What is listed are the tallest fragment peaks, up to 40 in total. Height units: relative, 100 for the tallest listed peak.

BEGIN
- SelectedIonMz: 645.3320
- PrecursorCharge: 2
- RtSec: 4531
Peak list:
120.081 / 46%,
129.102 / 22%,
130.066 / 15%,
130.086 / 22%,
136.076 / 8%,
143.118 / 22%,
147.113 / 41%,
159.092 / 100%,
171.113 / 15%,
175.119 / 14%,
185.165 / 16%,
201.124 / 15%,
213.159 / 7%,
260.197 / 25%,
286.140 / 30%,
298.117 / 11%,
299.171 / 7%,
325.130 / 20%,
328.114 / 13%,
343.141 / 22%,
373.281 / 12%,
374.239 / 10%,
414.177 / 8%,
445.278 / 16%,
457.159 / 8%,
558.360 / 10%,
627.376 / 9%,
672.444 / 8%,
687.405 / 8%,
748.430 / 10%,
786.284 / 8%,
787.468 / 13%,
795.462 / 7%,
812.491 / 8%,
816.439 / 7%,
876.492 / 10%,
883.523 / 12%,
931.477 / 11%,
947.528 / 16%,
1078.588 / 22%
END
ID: [Formyl]-QWAQM[Oxidation]DIIIK
Assignment confidence: 0.85
Other possibilities: something unlisted - 0.15
Precursor mass error: +0.7 ppm; Measured neutral mass: 1288.649 Da; Order not fixed by the main ion series: Q1-W2, M5-I7
Fragment ions: 159.092 = Imm-W, 147.113 = y1, 260.197 = y2, 129.102 = y1-H2O, 343.141 = b2, 130.086 = y1-NH3, 325.130 = b2-H2O, 947.528 = y8, 373.281 = y3, 883.523 = y8-CH4SO, 876.492 = y7, 748.430 = y6, 414.177 = b3, 812.491 = y7-CH4SO, 786.284 = b6-H2O

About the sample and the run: Experimental condition: organism: Undaria pinnatifida; medium: Provasoli enriched seawater; extract: acid-extracted histones, in-gel trypsin digest; method: Orbitrap Astral, data-dependent acquisition. enzyme=trypsin. Fragmentation | HCD.